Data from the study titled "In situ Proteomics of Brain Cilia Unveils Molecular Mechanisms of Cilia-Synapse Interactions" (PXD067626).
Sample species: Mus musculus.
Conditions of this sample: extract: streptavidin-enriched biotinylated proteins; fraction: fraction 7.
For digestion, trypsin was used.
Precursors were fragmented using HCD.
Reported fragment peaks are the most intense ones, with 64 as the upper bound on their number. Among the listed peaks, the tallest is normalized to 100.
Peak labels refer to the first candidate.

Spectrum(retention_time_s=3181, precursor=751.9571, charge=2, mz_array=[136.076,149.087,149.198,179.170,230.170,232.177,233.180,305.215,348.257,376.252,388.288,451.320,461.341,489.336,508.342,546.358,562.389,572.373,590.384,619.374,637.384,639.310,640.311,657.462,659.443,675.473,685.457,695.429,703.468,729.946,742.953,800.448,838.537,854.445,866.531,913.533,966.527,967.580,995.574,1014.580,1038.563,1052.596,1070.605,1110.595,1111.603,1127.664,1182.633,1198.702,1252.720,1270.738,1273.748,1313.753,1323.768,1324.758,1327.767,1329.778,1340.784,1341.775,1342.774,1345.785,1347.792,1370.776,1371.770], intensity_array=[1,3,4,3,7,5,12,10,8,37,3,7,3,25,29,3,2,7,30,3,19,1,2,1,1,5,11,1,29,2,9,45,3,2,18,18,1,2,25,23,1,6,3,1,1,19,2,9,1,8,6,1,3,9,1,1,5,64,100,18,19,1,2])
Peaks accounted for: {"y1 +K[TMTpro]": 451.320, "y2 +G": 508.342, "y3 +E": 637.384, "y4 +Y": 800.448, "y5 +I": 913.533, "y6 +T": 1014.580, "y7 +L": 1127.664, "b1 +[TMTpro]-A": 376.252, "b2 +L": 489.336, "b3 +T": 590.384, "b4 +I": 703.468, "b5 +Y": 866.531, "b6 +E": 995.574, "b7 +G": 1052.596, "y3-H2O": 619.374, "b3-H2O": 572.373, "b4-H2O": 685.457, "a1": 348.257, "a2": 461.341, "a3": 562.389, "a4": 675.473, "a5": 838.537, "a6": 967.580, "p-H2O++": 742.953, "imm. Y": 136.076, "cleaved tag": 305.215}
Candidates:
* [TMTpro]-ALTIYEGK[TMTpro] (prob. 99%)
Modifications: a TMTpro tag on the N-terminus and a TMTpro tag on K8
Mass error: -0.3 ppm
Cleavages seen: 7 of 7
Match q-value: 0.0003
Source protein: Cytoplasmic dynein 1 heavy chain 1 (Dync1h1, Q9JHU4)
Residues: 1277-1284
Protein's organism: Mus musculus
Specificity: one end was not made by the enzyme
Order not shown by the fragments: none